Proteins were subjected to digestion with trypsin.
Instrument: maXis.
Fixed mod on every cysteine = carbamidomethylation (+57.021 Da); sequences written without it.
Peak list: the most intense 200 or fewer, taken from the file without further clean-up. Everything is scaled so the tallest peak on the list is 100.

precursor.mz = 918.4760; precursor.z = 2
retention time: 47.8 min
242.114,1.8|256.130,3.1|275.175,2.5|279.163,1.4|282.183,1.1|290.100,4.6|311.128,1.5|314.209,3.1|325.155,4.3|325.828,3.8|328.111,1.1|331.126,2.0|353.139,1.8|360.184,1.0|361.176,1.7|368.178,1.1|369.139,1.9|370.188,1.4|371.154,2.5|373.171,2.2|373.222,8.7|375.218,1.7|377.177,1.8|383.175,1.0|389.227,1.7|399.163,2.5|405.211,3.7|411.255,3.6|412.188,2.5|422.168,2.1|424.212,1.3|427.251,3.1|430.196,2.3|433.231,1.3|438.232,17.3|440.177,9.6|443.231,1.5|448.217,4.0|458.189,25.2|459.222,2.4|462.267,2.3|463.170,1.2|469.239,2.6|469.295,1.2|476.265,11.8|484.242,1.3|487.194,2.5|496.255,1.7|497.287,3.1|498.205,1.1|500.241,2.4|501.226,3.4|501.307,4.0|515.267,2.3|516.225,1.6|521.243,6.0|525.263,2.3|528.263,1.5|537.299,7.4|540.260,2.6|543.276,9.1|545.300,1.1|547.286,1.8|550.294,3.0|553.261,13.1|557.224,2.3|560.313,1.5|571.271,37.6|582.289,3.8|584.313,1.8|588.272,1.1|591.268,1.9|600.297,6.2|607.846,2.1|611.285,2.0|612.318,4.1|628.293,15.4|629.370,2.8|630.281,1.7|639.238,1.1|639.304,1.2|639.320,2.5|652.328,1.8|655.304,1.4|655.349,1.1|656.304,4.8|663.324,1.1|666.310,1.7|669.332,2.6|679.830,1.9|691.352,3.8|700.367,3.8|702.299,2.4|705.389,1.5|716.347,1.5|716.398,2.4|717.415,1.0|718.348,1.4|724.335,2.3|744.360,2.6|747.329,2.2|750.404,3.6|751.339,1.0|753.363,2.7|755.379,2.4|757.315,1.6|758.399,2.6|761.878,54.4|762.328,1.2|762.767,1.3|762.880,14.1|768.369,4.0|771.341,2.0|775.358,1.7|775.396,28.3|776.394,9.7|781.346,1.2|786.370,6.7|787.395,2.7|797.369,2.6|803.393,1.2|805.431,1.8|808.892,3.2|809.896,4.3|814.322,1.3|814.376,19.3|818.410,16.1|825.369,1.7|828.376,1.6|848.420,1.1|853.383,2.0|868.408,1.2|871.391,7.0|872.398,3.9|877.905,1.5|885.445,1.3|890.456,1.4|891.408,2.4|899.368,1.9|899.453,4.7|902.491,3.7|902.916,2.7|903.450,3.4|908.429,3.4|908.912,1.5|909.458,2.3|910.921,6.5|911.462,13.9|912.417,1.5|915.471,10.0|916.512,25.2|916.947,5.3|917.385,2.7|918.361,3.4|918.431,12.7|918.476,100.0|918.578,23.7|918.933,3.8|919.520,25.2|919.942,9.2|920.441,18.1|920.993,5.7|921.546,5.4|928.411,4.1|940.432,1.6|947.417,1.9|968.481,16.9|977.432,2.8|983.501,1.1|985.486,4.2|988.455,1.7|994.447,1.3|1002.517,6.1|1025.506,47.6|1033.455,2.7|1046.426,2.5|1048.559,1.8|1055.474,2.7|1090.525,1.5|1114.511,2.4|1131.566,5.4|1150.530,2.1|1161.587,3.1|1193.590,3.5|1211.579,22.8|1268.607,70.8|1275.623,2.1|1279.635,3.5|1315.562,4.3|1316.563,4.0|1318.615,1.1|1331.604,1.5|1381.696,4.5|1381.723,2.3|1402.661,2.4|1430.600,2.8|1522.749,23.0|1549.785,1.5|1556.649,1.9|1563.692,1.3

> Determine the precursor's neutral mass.
Subtract 1.00728 from the m/z and multiply the result by 2: 1834.937 Da.

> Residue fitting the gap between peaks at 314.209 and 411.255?
The distance between the peaks is 97.046, which fits the residue mass of proline (P), 97.053.

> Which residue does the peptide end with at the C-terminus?
Arginine, R.

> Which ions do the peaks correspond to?
y3: 373.222
y4: 501.307
y5: 629.370
y8: 1002.517
y9: 1131.566
y12: 1522.749
y12++: 761.878
y13++: 818.410
b3: 314.209
b4: 411.255
b6: 705.389
y8-NH3: 985.486
y9-NH3: 1114.511
y12-NH3++: 753.363
y13-NH3++: 809.896
b11-NH3: 1318.615
precursor-H2O++: 909.458
precursor++: 918.476

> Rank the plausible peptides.
SIIPFFENQMQKPTR
Match probability: 0.99
Runners-up: none

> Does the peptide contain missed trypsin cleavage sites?
There are none.